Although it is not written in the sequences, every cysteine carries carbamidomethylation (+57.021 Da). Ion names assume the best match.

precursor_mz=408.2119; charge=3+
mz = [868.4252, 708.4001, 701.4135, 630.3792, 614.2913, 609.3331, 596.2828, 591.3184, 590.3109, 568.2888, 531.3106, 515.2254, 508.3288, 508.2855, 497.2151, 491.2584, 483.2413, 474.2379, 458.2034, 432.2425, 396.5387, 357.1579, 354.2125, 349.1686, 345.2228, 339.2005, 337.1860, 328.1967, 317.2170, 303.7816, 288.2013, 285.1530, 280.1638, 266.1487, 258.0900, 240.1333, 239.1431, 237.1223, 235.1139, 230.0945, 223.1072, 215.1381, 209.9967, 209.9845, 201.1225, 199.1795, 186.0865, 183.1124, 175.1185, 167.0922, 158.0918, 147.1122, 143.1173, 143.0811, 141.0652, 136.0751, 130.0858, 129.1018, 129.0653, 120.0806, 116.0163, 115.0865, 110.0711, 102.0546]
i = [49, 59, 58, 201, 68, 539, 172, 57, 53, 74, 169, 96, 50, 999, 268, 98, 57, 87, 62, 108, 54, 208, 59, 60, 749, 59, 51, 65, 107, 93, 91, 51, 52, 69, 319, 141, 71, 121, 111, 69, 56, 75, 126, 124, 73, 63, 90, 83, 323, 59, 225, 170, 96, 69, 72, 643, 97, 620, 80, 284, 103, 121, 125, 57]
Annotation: y1 at 175.1185; y2 at 288.2013; y3 at 345.2228; y4 at 508.2855; y5 at 609.3331; y6 at 708.4001; y7 at 868.4252; y8(2+) at 483.2413; b4 at 515.2254; b5 at 614.2913; y1-NH3 at 158.0918; y3-NH3 at 328.1967; y4-NH3 at 491.2584; y5-H2O at 591.3184; y8-H2O(2+) at 474.2379; b2-H2O at 240.1333; b3-H2O at 337.1860; b4-H2O at 497.2151; b5-H2O at 596.2828; b6-H2O(2+) at 349.1686; a1 at 102.0546; int(VT-H2O) at 183.1124; int(VT) at 201.1225; int(PC-CO) at 230.0945; int(PC) at 258.0900; int(PCV) at 357.1579; int(PCVT) at 458.2034; Imm-Y at 136.0751
Best match: EKPCVTYGLR
Posterior probability: 99%
Mods: only the fixed ones
Bond coverage: 8 of 9
Protein: Cytosolic non-specific dipeptidase-like isoform X1 (LOC116307316, A0A6P8J1E9)
Position in protein: 204-213
Observed mass: 1221.614 Da
Order not shown by the fragments: E1-K2

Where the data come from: In terms of species, the sample is from Actinia fragacea. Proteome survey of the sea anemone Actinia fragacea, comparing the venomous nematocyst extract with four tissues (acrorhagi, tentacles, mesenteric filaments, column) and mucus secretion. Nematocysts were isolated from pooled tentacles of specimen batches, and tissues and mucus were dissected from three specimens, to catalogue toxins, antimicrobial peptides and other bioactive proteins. Sample conditions: extract: SDT buffer protein extract, trypsin digest. The peptides result from digestion with trypsin. MS2 spectra: HCD, acquired on Q Exactive HF.